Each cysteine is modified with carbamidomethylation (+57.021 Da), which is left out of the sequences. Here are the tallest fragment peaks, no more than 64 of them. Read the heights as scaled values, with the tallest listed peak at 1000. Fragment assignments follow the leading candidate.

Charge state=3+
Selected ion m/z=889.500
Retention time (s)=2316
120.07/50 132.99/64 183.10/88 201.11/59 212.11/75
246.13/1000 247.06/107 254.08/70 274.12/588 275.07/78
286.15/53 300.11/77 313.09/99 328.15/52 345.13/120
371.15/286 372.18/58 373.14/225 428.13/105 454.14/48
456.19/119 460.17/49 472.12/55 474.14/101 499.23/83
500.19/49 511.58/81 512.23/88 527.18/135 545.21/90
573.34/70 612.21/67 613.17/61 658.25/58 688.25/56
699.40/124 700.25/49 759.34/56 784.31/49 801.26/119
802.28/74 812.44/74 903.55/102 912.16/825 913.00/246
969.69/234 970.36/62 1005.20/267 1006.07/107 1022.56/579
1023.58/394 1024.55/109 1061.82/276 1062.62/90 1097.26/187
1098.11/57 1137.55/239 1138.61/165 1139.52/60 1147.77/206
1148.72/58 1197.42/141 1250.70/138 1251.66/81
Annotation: y2 (274.12) | y3 (371.15) | y4 (499.23) | y5 (612.21) | y6 (699.40) | y7 (812.44) | y9 (1022.56) | y9^2 (512.23) | y10 (1137.55) | y11 (1250.70) | y16^2 (912.16) | y17^2 (969.69) | y18^2 (1005.20) | y19^2 (1061.82) | y20^2 (1097.26) | y21^2 (1147.77) | b3 (373.14) | b4 (474.14) | b5 (545.21) | b6 (658.25) | b4-18 (456.19) | b5-18 (527.18) | a1 (132.99) | a2 (246.13) | a3 (345.13) | y22^2 or b22^2 (1197.42) | immonium F (120.07) | y3 iso1 (372.18) | y6 iso1 (700.25) | y9 iso1 (1023.58) | y10 iso1 (1138.61) | y11 iso1 (1251.66)
Top hit: CIVTALADPNTFLLDPLLSLKPVR (firm, 99%)
Modified residues: only the fixed ones; Monoisotopic mass: 2665.4877 Da; Explained intensity: 74%; Bond coverage: 15 of 23; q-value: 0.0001; Taxon: Drosophila melanogaster

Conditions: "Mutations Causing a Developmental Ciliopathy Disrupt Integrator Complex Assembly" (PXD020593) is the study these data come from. Organisms in this study: Drosophila melanogaster and Homo sapiens. The sample: strain: S2. For digestion, trypsin was used. Instrument | Orbitrap Fusion. Fragment masses are of low resolution, good to about 0.5 m/z.